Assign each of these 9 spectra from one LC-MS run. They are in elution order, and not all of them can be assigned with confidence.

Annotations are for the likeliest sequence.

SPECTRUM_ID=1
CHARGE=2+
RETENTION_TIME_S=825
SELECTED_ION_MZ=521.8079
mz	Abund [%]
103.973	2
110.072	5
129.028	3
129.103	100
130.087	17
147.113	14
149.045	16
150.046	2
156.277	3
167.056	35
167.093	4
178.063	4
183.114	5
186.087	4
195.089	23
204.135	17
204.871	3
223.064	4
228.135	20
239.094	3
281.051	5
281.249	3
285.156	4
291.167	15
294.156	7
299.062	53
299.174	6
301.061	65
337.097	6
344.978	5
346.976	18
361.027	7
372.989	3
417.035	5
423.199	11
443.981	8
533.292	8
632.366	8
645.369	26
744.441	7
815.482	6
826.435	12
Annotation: 147.113 [y1+], 645.369 [y6+], 744.441 [y7+], 815.482 [y8+], 228.135 [b2+], 299.174 [b3+], 129.103 [y1-H2O+], 130.087 [y1-NH3+]
Proposed peptides:
1. INAVANQGKK: 0.60
Precursor neutral mass: 1041.601 Da

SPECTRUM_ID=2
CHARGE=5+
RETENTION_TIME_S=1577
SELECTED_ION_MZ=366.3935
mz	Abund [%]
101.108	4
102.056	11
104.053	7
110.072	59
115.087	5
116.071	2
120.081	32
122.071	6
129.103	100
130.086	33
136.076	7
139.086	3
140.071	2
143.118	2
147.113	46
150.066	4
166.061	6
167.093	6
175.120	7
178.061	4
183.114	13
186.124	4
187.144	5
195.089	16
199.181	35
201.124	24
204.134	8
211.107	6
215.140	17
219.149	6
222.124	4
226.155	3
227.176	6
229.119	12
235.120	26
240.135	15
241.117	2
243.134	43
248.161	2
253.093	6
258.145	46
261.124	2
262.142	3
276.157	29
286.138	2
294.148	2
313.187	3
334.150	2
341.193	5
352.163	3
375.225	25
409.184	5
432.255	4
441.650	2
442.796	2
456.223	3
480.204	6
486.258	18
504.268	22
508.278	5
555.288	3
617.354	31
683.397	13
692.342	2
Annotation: 147.113 [y1+], 204.134 [y2+], 341.193 [y3+], 456.223 [y4+], 555.288 [y5+], 692.342 [y6+], 129.103 [y1-H2O+], 130.086 [y1-NH3+], 186.124 [y2-H2O+], 101.108 [K immonium], 104.053 [M immonium], 110.072 [H immonium]
Proposed peptides:
1. TKPHMNVGTIGHVDHGK: 0.55
Precursor neutral mass: 1826.931 Da

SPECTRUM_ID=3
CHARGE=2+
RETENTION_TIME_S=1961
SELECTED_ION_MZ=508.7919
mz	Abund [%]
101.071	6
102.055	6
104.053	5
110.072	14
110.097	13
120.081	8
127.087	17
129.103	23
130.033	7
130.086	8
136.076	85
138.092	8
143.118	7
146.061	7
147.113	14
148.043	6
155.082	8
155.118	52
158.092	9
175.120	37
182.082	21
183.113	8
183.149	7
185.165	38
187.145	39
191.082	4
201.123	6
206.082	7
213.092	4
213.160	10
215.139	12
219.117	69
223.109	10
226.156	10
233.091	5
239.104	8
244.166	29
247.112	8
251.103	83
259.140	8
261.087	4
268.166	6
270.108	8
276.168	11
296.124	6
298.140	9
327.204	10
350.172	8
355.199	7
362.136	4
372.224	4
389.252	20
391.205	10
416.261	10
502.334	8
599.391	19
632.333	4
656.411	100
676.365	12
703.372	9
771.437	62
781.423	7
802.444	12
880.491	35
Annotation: 175.120 [y1+], 416.261 [y4+], 632.333 [y6+], 703.372 [y7+], 802.444 [y8+], 215.139 [b2+], 158.092 [y1-NH3+], 187.145 [a2+]
Proposed peptides:
1. TLVATDVAAR: 0.99
Mods: none | Precursor neutral mass: 1015.569 Da
Another precursor seems to contribute: M[Oxidation]VDGPIITR/2 at m/z 509.28, with 247.112 [b2+], 276.168 [y2+], 362.136 [b3+], 389.252 [y3+], 502.334 [y4+], 599.391 [y5+], 656.411 [y6+], 771.437 [y7+]

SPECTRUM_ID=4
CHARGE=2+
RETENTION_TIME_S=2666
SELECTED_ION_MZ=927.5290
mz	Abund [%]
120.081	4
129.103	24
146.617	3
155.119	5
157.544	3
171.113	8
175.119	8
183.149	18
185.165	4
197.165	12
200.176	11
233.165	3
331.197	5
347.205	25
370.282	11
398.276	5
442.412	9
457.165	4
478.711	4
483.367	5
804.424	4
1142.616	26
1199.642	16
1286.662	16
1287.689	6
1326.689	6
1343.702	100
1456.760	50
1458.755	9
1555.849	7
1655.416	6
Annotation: 175.119 [y1+], 347.205 [y3+], 804.424 [y8+], 1142.616 [y12+], 1199.642 [y13+], 1286.662 [y14+], 1343.702 [y15+], 1456.760 [y16+], 1555.849 [y17+], 398.276 [b4+], 200.176 [a2+], 370.282 [a4+], 171.113 [VA internal]
Proposed peptides:
1. KVAVIGSGPAGLTVAADTAR: 0.90
Mods: none | Precursor neutral mass: 1853.043 Da

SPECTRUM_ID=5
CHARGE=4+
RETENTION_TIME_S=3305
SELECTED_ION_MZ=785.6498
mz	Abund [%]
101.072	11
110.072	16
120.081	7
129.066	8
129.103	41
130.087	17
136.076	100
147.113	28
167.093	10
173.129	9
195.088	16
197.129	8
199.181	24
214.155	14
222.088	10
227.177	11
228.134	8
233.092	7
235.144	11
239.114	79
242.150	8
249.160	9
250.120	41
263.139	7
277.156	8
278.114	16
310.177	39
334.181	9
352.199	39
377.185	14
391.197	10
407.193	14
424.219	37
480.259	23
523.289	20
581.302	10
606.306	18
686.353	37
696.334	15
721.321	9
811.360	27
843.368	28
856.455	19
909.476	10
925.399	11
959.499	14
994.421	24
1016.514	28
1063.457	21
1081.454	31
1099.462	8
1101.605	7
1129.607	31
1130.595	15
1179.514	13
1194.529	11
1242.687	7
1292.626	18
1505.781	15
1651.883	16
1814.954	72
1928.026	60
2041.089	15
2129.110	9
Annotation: 147.113 [y1+], 310.177 [y2+], 424.219 [y3+], 523.289 [y4+], 686.353 [y5+], 856.455 [y7+], 1651.883 [y14+], 1814.954 [y15+], 1928.026 [y16+], 239.114 [b2+], 352.199 [b3+], 480.259 [b5+], 581.302 [b6+], 696.334 [b7+], 811.360 [b8+], 925.399 [b9+], 1099.462 [b11+], 129.103 [y1-H2O+], 130.087 [y1-NH3+], 407.193 [y3-NH3+], 994.421 [b10-H2O+], 1081.454 [b11-H2O+], 1194.529 [b12-H2O+], 129.066 [GA internal], 199.181 [LI-CO internal], 227.177 [LI internal], 235.144 [YV-CO internal], 242.150 [IGA internal], 249.160 [IY-CO internal], 250.120 [NY-CO internal], 263.139 [YV internal], 277.156 [IY internal], 278.114 [NY internal], 377.185 [YVN internal], 101.072 [Q immonium], 110.072 [H immonium], 136.076 [Y immonium]
Proposed peptides:
1. THIGATDDNSSLIYLRPETAQGIYVNYK: 0.99
Mods: none | Precursor neutral mass: 3138.570 Da

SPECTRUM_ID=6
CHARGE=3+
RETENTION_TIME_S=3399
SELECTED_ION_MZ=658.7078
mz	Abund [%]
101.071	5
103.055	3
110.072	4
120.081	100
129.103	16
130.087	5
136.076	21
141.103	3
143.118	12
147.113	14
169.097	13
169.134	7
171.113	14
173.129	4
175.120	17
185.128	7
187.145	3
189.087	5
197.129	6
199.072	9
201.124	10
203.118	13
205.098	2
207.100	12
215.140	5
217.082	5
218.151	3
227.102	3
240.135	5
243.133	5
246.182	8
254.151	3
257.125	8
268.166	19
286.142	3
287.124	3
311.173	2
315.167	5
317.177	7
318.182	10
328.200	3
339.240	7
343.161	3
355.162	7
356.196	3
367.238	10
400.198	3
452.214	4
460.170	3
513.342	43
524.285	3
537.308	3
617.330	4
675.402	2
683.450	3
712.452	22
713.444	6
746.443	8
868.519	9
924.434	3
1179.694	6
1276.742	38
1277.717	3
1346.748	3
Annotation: 175.120 [y1+], 712.452 [y6+], 1179.694 [y10+], 1276.742 [y11+], 286.142 [b3+], 343.161 [b4+], 315.167 [a4+], 101.071 [Q immonium]
Proposed peptides:
1. GDLGIEIPPEQIPLAQKR: 0.60
Precursor neutral mass: 1973.102 Da

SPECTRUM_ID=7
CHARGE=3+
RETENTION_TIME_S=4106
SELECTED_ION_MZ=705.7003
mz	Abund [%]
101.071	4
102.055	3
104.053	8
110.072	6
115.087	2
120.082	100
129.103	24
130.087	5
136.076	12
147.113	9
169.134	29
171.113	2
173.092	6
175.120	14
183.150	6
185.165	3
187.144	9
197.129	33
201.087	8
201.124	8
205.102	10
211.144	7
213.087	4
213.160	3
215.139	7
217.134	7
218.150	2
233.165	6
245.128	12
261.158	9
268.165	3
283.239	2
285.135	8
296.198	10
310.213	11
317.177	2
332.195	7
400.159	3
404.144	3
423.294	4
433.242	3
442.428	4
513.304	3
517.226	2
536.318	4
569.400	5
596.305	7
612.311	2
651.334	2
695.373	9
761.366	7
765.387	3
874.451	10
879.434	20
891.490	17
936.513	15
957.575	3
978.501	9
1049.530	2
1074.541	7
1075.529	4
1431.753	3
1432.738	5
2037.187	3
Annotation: 147.113 [y1+], 261.158 [y2+], 332.195 [y3+], 433.242 [y4+], 596.305 [y5+], 695.373 [y6+], 891.490 [y8+], 201.124 [b2+], 517.226 [b5+], 129.103 [y1-H2O+], 130.087 [y1-NH3+], 296.198 [PVV internal], 404.144 [SNSD internal], 120.082 [F immonium], 136.076 [Y immonium]
Proposed peptides:
1. LSNSDISGGVFFPVVYTANK: 0.90
Mods: none | Precursor neutral mass: 2114.079 Da

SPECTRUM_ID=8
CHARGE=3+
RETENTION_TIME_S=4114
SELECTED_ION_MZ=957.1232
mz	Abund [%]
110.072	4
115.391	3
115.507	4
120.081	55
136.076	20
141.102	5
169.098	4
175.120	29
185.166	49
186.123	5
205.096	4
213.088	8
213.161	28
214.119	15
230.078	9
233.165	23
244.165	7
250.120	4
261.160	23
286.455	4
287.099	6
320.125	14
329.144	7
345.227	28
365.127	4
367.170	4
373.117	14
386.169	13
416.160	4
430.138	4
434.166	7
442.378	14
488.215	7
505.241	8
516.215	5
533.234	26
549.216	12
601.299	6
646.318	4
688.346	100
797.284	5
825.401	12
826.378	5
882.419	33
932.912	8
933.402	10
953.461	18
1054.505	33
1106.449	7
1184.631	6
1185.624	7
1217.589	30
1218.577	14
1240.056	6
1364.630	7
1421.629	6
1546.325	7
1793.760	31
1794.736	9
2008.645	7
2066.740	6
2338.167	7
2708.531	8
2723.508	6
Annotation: 175.120 [y1+], 345.227 [y3+], 688.346 [y6+], 825.401 [y7+], 882.419 [y8+], 953.461 [y9+], 1054.505 [y10+], 1217.589 [y11+], 1364.630 [y12+], 1793.760 [y16+], 932.912 [y17++], 213.161 [b2+], 646.318 [b6+], 185.166 [a2+], 141.102 [AP-CO internal], 169.098 [AP internal], 186.123 [NV-CO internal], 205.096 [FG internal], 213.088 [PD internal], 214.119 [NV internal], 230.078 [DN internal], 233.165 [IF-CO internal], 261.160 [IF internal], 287.099 [GDN internal], 320.125 [FGD internal], 329.144 [DNV internal], 365.127 [C[Carbamidomethyl]GF internal], 367.170 [TAGH internal], 373.117 [PDC[Carbamidomethyl] internal], 386.169 [GDNV internal], 430.138 [PDC[Carbamidomethyl]G internal], 434.166 [FGDN internal], 110.072 [H immonium], 120.081 [F immonium], 136.076 [Y immonium]
Proposed peptides:
1. VIFGDNVFIAPDC[Carbamidomethyl]GFYTAGHPMDVAR: 0.99
Mods: carbamidomethylation on C13 | Precursor neutral mass: 2868.348 Da

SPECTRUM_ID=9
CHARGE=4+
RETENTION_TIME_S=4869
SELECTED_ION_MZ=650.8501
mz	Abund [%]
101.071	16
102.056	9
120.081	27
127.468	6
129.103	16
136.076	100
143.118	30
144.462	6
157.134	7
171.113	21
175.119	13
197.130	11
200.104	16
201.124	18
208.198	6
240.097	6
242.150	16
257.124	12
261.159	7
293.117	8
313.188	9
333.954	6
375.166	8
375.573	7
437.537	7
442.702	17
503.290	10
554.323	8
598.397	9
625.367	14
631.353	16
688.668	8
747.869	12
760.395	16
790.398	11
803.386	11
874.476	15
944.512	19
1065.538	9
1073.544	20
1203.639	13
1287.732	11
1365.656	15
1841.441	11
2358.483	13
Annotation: 175.119 [y1+], 503.290 [y4+], 631.353 [y5+], 760.395 [y6+], 944.512 [y8+], 1073.544 [y9+], 1365.656 [y11+], 171.113 [b2+], 554.323 [b6+], 625.367 [b7+], 143.118 [a2+], 200.104 [AQ internal], 242.150 [GIA internal], 257.124 [AQG internal], 313.188 [QAL internal], 101.071 [Q immonium], 102.056 [E immonium], 136.076 [Y immonium]
Proposed peptides:
1. IGIAAQALGIAQGAYEEALEQAKER: 0.90
Mods: none | Precursor neutral mass: 2599.371 Da

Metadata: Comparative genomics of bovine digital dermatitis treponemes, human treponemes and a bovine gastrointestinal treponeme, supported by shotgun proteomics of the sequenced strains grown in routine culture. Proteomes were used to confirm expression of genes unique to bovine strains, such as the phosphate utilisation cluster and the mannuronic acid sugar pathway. Cleaved with trypsin. Spectra from Q Exactive.